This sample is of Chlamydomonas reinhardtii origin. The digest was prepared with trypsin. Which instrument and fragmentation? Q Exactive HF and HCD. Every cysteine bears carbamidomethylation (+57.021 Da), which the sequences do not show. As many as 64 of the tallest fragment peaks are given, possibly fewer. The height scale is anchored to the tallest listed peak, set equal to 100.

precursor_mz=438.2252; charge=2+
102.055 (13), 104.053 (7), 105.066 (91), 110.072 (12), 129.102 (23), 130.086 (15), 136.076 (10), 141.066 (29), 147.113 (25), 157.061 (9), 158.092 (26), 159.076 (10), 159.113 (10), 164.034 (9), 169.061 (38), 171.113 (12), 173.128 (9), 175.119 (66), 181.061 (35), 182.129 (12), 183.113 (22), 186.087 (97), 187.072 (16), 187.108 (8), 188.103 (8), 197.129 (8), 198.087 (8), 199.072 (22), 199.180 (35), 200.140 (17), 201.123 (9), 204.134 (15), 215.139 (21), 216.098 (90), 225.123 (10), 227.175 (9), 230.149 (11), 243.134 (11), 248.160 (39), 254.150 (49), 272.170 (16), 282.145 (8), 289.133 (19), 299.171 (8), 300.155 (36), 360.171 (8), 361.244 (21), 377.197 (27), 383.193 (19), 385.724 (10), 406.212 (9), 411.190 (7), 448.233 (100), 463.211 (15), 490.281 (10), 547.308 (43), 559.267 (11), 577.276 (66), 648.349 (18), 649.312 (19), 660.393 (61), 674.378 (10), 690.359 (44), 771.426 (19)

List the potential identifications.
ANLEAAMR [very high, 99%]

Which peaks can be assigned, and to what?
175.119 y1, 377.197 y3, 448.233 y4, 577.276 y5, 690.359 y6, 186.087 b2, 299.171 b3, 289.133 y2-NH3, 360.171 y3-NH3, 559.267 y5-H2O, 169.061 b2-NH3, 282.145 b3-NH3, 411.190 b4-NH3, 158.092 a2, 102.055 immonium E, 104.053 immonium M

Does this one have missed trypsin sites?
No site was missed.

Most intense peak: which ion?
m/z 448.233 is assigned as y4, that is, the last 4 residues (AAMR), charge 1+.

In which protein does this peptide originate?
AAA+ ATPase domain-containing protein (CHLRE_17g747247v5, A0A2K3CS49), residues 1801 to 1808.